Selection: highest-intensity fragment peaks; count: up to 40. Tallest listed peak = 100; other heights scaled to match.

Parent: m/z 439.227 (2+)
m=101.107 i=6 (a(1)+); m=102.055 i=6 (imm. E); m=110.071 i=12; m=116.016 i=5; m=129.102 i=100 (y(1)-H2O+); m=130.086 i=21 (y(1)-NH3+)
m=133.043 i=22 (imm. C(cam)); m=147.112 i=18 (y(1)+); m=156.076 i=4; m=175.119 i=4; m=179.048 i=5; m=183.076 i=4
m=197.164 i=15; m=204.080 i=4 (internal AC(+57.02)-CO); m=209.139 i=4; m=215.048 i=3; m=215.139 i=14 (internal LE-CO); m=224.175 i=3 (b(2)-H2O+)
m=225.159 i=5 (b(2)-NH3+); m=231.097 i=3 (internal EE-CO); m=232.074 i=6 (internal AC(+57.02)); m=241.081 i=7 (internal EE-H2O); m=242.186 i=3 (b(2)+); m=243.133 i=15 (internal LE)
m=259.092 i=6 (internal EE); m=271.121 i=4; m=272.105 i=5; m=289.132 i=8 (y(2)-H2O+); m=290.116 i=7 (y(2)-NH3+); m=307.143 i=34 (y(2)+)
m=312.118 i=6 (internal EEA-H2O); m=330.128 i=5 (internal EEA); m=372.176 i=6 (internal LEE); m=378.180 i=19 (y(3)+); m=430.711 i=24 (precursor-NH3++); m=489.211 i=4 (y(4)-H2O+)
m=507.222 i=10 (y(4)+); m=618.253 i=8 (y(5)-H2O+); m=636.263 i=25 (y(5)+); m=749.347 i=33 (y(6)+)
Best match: KLEEAC(+57.02)K
ID confidence: secure, 99%
Modifications: carbamidomethylation on C6; Elemental formula: C36H64N10O13S; Calculated monoisotopic mass: 876.4375 Da; Intensity explained: 87%; Bonds covered: 6 of 6; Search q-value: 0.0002; Protein match: BMA-SPC-1 (Bma-spc-1, A0A0H5S2L4); Species: Brugia malayi

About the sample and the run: Biological source: Brugia malayi. Sample conditions: material: microfilariae; time: microfilariae; treatment: PNGase F deglycosylation in 18O water; extract: total tryptic peptides (no enrichment). Digestion was done with trypsin. MS instrument: Q Exactive | fragmentation: HCD.